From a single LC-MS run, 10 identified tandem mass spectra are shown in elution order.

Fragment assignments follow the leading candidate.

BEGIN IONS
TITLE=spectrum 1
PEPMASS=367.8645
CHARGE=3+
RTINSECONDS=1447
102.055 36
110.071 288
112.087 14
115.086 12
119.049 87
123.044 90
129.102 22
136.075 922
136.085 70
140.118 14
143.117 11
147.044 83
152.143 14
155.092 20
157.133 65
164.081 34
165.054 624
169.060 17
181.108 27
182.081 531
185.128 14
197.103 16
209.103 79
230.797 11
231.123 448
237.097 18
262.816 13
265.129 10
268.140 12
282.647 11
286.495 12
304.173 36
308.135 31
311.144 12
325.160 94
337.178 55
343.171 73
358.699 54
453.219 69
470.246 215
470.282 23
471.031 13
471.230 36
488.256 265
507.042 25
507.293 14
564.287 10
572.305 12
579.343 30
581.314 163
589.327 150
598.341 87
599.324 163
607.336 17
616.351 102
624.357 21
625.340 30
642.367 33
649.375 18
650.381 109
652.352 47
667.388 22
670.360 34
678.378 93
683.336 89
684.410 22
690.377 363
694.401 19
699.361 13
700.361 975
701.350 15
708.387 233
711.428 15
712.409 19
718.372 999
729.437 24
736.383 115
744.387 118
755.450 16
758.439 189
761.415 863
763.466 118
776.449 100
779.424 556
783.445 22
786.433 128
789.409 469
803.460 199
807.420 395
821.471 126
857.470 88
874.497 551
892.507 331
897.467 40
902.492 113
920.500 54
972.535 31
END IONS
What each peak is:
ion	m/z
b6-H2O	718.372
Y immonium	136.075
a7	779.424
y1	182.081
b7-H2O	789.409
b7	807.420
a8	892.507
H immonium	110.071
a6	708.387
b5-H2O	581.314
b5	599.324
b6	736.383
b8-H2O	902.492
b3-H2O	325.160
b3	343.171
b4-H2O	453.219
b8	920.500
b4	471.230
a1	102.055
y8	972.535
int. GRQK	470.282
b2-H2O	169.060
R-NH3 immonium	112.087
Ranking:
- EGRQKHALY (99%)
Monoisotopic mass: 1100.5727 Da
Order taken from the database: G2-R3

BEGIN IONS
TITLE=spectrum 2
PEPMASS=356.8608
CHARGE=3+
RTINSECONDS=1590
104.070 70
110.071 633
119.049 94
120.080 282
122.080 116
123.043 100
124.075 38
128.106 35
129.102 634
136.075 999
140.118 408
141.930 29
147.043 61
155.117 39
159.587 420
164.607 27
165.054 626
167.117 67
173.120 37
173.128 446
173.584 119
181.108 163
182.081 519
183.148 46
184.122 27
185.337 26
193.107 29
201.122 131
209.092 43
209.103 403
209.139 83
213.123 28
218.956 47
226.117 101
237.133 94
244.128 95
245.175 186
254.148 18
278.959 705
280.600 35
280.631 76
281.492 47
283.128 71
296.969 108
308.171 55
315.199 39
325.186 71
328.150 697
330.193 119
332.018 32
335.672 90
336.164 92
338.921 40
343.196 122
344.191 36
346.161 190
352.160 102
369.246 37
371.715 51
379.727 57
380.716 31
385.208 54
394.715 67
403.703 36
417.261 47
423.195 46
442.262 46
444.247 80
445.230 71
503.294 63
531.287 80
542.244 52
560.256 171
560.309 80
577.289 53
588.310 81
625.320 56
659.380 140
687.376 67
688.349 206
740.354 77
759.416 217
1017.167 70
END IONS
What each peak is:
ion	m/z
Y immonium	136.075
y1	182.081
a2	173.128
a6	659.380
b2	201.122
int. VKD	343.196
b4	444.247
y6	740.354
b7 2+	394.715
b6	687.376
b6 2+	344.191
Ranking:
- TVKDSRTVY (99%)
Monoisotopic mass: 1067.5611 Da
Order taken from the database: T1-V2, S5-R6
Likely co-fragmented peptide: HAHVDKVTY, 3+, precursor 357.19. Ions: b2 209.103, y2 283.128, b3 346.161, b4 445.230, b5 560.256, y5 625.320, b6 688.349

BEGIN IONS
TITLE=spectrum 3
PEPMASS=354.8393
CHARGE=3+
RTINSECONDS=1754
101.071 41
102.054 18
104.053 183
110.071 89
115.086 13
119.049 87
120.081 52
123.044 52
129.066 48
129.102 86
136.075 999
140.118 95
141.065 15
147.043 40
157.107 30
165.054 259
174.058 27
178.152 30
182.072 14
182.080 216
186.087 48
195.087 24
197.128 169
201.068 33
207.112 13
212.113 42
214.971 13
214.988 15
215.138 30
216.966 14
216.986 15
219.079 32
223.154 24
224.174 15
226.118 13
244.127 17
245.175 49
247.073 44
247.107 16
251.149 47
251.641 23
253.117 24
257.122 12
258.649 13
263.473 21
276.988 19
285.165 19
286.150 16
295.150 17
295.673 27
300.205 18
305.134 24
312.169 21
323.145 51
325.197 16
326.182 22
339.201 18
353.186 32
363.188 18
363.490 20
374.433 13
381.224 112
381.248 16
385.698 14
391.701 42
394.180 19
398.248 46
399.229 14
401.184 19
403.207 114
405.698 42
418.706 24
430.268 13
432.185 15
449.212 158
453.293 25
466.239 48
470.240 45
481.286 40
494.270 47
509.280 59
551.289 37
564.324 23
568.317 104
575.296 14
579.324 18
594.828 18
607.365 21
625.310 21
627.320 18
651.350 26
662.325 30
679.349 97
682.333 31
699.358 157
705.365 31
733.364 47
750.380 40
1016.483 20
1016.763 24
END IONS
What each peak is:
ion	m/z
Y immonium	136.075
y1	182.080
M immonium	104.053
H immonium	110.071
int. HGQ	323.145
y8 2+	466.239
int. DKIH	494.270
b4-H2O	470.240
b2	247.073
b7 2+	405.698
Q immonium	101.071
a2	219.079
b6	682.333
y2	253.117
b5	625.310
int. HGQA	394.180
int. GQA	257.122
Ranking:
- MDKIHGQAY (99%)
Monoisotopic mass: 1061.4964 Da
Order taken from the database: K3-H5

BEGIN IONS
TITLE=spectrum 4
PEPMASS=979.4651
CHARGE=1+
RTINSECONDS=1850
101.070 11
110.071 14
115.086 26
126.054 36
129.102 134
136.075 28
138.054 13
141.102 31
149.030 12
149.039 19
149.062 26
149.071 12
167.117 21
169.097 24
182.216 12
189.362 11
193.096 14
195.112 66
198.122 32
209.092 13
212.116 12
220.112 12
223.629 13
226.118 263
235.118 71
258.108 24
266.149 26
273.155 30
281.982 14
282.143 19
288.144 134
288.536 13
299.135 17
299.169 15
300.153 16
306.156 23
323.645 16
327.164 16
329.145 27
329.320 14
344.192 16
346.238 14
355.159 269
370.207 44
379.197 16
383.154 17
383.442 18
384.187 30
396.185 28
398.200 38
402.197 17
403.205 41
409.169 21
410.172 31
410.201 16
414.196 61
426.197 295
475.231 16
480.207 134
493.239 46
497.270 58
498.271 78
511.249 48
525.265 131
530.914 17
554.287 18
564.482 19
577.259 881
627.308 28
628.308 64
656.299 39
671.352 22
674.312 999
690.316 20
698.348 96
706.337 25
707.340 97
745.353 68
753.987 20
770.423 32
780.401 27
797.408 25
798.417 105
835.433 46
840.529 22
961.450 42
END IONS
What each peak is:
ion	m/z
y6	674.312
y5	577.259
y4	480.207
b2	235.118
y7	745.353
int. PP	195.112
int. PPPSN	493.239
precursor-H2O	961.450
b4	403.205
y6-H2O	656.299
int. PA-CO	141.102
int. PPSN	396.185
Y immonium	136.075
int. PAP	266.149
int. PA	169.097
b3	306.156
int. PP-CO	167.117
int. PPS	282.143
y3	383.154
int. PSN	299.135
int. PPPS	379.197
H immonium	110.071
Ranking:
- HPAPPPSNY (99%)
Monoisotopic mass: 978.4559 Da
Order taken from the database: H1-P2, S7-Y9
Likely co-fragmented peptide: SGKPQEAVY, 1+, precursor 978.49. Ions: b3 273.155, b4 370.207, b6 627.308, b7 698.348, y6 706.337, b8 797.408

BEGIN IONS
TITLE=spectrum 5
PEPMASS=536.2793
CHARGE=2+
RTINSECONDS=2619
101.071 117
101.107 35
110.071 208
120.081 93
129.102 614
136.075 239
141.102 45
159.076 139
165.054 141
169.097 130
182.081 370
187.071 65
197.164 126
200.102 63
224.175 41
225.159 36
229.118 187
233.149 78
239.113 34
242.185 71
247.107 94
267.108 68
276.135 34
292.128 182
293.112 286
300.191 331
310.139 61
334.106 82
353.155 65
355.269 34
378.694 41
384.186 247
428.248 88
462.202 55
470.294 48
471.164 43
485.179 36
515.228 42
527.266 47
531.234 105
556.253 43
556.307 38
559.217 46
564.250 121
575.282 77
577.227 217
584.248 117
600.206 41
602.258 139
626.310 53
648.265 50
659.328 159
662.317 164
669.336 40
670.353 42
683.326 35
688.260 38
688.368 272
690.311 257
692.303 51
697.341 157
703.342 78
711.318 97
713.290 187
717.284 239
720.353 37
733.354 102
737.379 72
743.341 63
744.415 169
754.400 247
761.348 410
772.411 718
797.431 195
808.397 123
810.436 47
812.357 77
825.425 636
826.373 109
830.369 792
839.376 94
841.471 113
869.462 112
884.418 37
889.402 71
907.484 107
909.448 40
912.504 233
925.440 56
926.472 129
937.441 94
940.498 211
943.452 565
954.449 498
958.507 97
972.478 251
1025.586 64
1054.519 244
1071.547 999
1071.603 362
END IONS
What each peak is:
ion	m/z
precursor	1071.547
y7	830.369
b7	825.425
y8	943.452
b6	688.368
y3	384.186
y6	717.284
H immonium	110.071
a7	797.431
y2-H2O	229.118
y5	602.258
b7-NH3	808.397
y5-H2O	584.248
b8-NH3	937.441
y7-H2O	812.357
b2	242.185
y8-H2O	925.440
b4	470.294
precursor-H2O 2+	527.266
int. DSMH	471.164
y4	515.228
b6-H2O	670.353
b2-H2O	224.175
int. SMHE	485.179
b2-NH3	225.159
a1	101.107
b3	355.269
Ranking:
- KLLDSMHEV (90%)
Monoisotopic mass: 1070.5430 Da
Order taken from the database: E8-V9
Likely co-fragmented peptide: DAM[+15.9949]KDLAQY, 2+, precursor 535.74. Ions: y1 182.081, b2 187.071, y2 310.139, b3 334.106, b4 462.202, b5 577.227, b6 690.311, y6 737.379, b7 761.348, y7 884.418, b8 889.402

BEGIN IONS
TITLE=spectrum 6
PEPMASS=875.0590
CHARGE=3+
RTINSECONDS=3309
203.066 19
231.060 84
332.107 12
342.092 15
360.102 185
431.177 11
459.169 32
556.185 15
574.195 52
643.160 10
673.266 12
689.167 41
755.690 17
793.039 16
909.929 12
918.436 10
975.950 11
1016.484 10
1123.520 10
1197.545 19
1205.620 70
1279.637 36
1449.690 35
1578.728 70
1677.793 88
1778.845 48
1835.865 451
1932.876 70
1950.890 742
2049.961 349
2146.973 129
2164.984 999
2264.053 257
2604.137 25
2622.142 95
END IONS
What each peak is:
ion	m/z
y20	2164.984
y18	1950.890
y17	1835.865
y19	2049.961
y21	2264.053
b3	360.102
y20-H2O	2146.973
y15	1677.793
b2	231.060
y11	1205.620
y14	1578.728
y18-H2O	1932.876
b5	574.195
y16	1778.845
y13	1449.690
b4	459.169
a2	203.066
b5-H2O	556.185
b3-H2O	342.092
b6	673.266
a3	332.107
y17-NH3 2+	909.929
y18 2+	975.950
a4	431.177
y17 2+	918.436
y19-H2O 2+	1016.484
y21-H2O 2+	1123.520
Ranking:
- DDEVDVDGTVEEDLGKSREGSRTD (90%)
Monoisotopic mass: 2622.1529 Da
Order taken from the database: E12-D13, L14-D24

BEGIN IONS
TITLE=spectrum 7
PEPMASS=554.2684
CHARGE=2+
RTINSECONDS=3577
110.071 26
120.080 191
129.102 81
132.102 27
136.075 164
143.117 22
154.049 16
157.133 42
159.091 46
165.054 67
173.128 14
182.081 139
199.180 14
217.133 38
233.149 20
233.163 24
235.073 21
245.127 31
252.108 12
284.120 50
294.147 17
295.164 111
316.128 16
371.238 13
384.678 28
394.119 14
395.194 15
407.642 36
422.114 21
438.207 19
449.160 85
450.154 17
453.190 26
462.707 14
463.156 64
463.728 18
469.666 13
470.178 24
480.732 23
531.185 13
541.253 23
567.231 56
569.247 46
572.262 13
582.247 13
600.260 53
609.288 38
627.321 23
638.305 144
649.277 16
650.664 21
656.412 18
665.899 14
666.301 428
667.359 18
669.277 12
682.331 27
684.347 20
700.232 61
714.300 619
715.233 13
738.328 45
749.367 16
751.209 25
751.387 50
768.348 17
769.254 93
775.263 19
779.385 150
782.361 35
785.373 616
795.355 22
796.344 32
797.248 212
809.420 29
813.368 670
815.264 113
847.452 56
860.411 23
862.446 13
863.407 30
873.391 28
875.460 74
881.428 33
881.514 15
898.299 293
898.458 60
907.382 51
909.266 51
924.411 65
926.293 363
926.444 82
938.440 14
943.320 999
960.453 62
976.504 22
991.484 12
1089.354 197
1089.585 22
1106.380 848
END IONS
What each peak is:
ion	m/z
b7	813.368
b6	714.300
a7	785.373
int. PMSHNV	666.301
F immonium	120.080
Y immonium	136.075
y1	182.081
y2	295.164
b8	926.444
y8	960.453
a8	898.458
int. PMSHN	567.231
b5	600.260
a2	217.133
b7-NH3	796.344
b2	245.127
y7	863.407
int. PMSH	453.190
H immonium	110.071
int. MSHN	470.178
y8 2+	480.732
b7-H2O	795.355
int. SHNV	438.207
b8 2+	463.728
b5-H2O	582.247
a5	572.262
Ranking:
- FPMSHNVLY (99%)
Monoisotopic mass: 1106.5219 Da
Order taken from the database: M3-H5

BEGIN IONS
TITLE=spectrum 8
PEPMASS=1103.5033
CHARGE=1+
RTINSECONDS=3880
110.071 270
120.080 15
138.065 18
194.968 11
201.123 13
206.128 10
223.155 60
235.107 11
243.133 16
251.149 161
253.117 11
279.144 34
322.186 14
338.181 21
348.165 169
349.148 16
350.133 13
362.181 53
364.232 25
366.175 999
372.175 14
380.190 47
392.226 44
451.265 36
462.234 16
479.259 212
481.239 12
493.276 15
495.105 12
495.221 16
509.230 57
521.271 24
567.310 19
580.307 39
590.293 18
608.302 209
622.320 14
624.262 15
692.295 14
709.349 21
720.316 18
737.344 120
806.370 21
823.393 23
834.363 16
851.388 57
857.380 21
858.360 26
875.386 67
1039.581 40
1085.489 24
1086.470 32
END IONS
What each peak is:
ion	m/z
b3	366.175
H immonium	110.071
b4	479.259
b5	608.302
int. LH	251.149
b6	737.344
y7	875.386
int. LH-CO	223.155
b7	851.388
int. HLEE	509.230
int. HLE-H2O	362.181
int. HLE	380.190
a5	580.307
a4	451.265
precursor-NH3	1086.470
y7-NH3	858.360
int. LHL	364.232
precursor-H2O	1085.489
a7	823.393
y7-H2O	857.380
a6	709.349
a3	338.181
y6-H2O	720.316
b5-H2O	590.293
y3-H2O	349.148
int. LE	243.133
b7-NH3	834.363
int. LHLE	493.276
F immonium	120.080
int. LEE	372.175
a2	201.123
y2-H2O	235.107
y2	253.117
Ranking:
- DLHLEENSF (99%)
Monoisotopic mass: 1102.4931 Da
Order taken from the database: D1-L2, S8-F9

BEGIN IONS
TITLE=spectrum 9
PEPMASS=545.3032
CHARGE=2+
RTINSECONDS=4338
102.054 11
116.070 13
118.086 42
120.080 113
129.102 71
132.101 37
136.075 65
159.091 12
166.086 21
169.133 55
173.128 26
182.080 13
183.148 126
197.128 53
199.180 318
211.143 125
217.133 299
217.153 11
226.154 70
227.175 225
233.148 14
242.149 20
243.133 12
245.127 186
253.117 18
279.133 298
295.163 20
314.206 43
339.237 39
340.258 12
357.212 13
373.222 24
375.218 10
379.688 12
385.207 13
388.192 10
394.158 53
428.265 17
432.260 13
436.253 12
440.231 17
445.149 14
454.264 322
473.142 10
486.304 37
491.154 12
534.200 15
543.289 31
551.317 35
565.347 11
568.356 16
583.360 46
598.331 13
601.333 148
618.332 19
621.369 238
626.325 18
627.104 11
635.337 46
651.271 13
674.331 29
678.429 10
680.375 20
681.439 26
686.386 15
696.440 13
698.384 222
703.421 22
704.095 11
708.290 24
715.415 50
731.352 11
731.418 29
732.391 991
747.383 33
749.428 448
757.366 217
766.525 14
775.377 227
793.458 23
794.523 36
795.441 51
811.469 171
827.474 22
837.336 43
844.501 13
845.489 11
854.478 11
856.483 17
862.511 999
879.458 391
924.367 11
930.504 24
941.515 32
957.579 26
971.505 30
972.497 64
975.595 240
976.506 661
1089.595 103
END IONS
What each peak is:
ion	m/z
y6	732.391
y8	976.506
y7	879.458
int. PKID	454.264
y2	279.133
int. PFPKID	698.384
b7	811.469
a2	183.148
b2	211.143
F immonium	120.080
precursor	1089.595
Y immonium	136.075
y3	394.158
y5	635.337
b5	583.360
int. PKI	339.237
int. FPKI	486.304
int. PKIDP	551.317
int. FPK	373.222
b7-H2O	793.458
y7 2+	440.231
int. KID	357.212
b6	696.440
y1	182.080
b5-H2O	565.347
b6-H2O	678.429
Ranking:
- LPFPKIDPY (99%)
Monoisotopic mass: 1088.5906 Da
Order taken from the database: none
Likely co-fragmented peptide: ILLQGRLYL, 2+, precursor 544.84. Ions: y1 132.101, b2 227.175, y2 295.163, b3 340.258, y5 621.369, b6 681.439, y6 749.428, b7 794.523, y7 862.511, b8 957.579, y8 975.595

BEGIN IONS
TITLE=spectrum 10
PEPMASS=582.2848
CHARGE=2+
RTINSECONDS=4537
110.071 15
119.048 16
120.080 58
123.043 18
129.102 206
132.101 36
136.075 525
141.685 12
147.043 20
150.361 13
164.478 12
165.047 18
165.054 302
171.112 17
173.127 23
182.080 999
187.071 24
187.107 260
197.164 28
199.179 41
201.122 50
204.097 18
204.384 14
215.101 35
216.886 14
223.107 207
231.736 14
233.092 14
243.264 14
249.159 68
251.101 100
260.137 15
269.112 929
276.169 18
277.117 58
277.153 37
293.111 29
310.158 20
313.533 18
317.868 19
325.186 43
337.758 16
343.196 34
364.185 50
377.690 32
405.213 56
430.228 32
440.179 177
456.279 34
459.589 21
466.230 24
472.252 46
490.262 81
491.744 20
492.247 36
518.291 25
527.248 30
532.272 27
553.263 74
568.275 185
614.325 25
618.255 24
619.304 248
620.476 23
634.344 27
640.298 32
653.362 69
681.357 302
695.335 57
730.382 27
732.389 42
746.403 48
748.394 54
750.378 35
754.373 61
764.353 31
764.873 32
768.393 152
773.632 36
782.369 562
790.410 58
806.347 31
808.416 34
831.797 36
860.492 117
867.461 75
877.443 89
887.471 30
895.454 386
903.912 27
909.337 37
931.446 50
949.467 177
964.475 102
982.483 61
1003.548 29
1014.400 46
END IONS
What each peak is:
ion	m/z
y1	182.080
y2	269.112
b6	782.369
Y immonium	136.075
b7	895.454
a2	187.107
b5	619.304
int. KFEY	568.275
int. FEY	440.179
y7	949.467
b8-H2O	964.475
y2-H2O	251.101
b7-H2O	877.443
b4	490.262
a7	867.461
int. FEYL	553.263
int. YL-CO	249.159
a6	754.373
b8	982.483
F immonium	120.080
int. FE	277.117
int. KFE	405.213
y7-H2O	931.446
int. LS	201.122
y3-H2O	364.185
b4-H2O	472.252
b3-H2O	325.186
int. YL	277.153
b2	215.101
b3	343.196
b6-H2O	764.353
y4-H2O	527.248
int. EY	293.111
y7-H2O 2+	466.230
int. LS-CO	173.127
b8 2+	491.744
b5 2+	310.158
int. KF	276.169
Ranking:
- DVKFEYLSY (99%)
Monoisotopic mass: 1162.5546 Da
Order taken from the database: D1-V2

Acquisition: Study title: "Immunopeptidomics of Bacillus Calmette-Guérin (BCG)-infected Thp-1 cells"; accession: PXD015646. Sample details: organism: Homo sapiens infected with Mycobacterium bovis BCG; strain: THP-1; material: macrophage-like cells (PMA-differentiated); treatment: infection with BCG-GFP; extract: HLA class I-bound peptides (W6/32 immunoprecipitation); fraction: pooled odd HPLC fractions. No enzymatic digestion preceded the measurement of these peptides. Measurements were performed with Orbitrap Fusion Lumos as the instrument.